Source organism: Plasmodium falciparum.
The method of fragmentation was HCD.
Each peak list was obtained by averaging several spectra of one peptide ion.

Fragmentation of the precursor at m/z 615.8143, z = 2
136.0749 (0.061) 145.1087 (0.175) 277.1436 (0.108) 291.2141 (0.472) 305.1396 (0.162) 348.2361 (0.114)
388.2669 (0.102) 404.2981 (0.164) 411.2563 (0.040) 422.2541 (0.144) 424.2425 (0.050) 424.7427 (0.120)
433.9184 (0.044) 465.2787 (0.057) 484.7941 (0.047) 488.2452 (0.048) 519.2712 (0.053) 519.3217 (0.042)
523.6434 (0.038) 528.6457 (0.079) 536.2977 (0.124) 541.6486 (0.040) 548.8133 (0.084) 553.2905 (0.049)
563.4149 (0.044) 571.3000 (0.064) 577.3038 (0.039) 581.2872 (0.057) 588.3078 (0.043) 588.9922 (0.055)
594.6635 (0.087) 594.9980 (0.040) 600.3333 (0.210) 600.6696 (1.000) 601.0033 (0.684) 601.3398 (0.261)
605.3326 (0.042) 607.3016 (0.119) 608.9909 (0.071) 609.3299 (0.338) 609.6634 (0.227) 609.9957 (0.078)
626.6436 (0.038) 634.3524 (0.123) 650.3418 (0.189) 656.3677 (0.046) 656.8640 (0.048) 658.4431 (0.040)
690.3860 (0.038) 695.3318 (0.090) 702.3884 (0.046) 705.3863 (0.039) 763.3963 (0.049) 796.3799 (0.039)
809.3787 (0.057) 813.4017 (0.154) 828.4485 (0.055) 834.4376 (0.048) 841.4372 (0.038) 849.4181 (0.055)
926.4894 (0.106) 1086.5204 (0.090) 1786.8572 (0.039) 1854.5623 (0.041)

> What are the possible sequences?
[iTRAQ4plex]-C[Carbamidomethyl]IYNNMK[iTRAQ4plex]
Conf.: almost certain, 99%

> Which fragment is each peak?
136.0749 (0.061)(imm(Y)) 145.1087 (0.175)(tag ion) 277.1436 (0.108)(a1) 291.2141 (0.472)(y1) 305.1396 (0.162)(b1) 348.2361 (0.114)(none)
388.2669 (0.102)(none) 404.2981 (0.164)(none) 411.2563 (0.040)(none) 422.2541 (0.144)(y2) 424.2425 (0.050)(none) 424.7427 (0.120)(none)
433.9184 (0.044)(none) 465.2787 (0.057)(none) 484.7941 (0.047)(none) 488.2452 (0.048)(none) 519.2712 (0.053)(y3-NH3) 519.3217 (0.042)(none)
523.6434 (0.038)(none) 528.6457 (0.079)(none) 536.2977 (0.124)(y3) 541.6486 (0.040)(none) 548.8133 (0.084)(none) 553.2905 (0.049)(a3)
563.4149 (0.044)(none) 571.3000 (0.064)(none) 577.3038 (0.039)(none) 581.2872 (0.057)(b3) 588.3078 (0.043)(none) 588.9922 (0.055)(none)
594.6635 (0.087)(none) 594.9980 (0.040)(none) 600.3333 (0.210)(none) 600.6696 (1.000)(none) 601.0033 (0.684)(none) 601.3398 (0.261)(none)
605.3326 (0.042)(none) 607.3016 (0.119)(prec-NH3++) 608.9909 (0.071)(none) 609.3299 (0.338)(none) 609.6634 (0.227)(none) 609.9957 (0.078)(none)
626.6436 (0.038)(none) 634.3524 (0.123)(none) 650.3418 (0.189)(y4) 656.3677 (0.046)(none) 656.8640 (0.048)(none) 658.4431 (0.040)(none)
690.3860 (0.038)(none) 695.3318 (0.090)(b4) 702.3884 (0.046)(none) 705.3863 (0.039)(none) 763.3963 (0.049)(none) 796.3799 (0.039)(y5-NH3)
809.3787 (0.057)(b5) 813.4017 (0.154)(y5) 828.4485 (0.055)(none) 834.4376 (0.048)(none) 841.4372 (0.038)(none) 849.4181 (0.055)(none)
926.4894 (0.106)(y6) 1086.5204 (0.090)(none) 1786.8572 (0.039)(none) 1854.5623 (0.041)(none)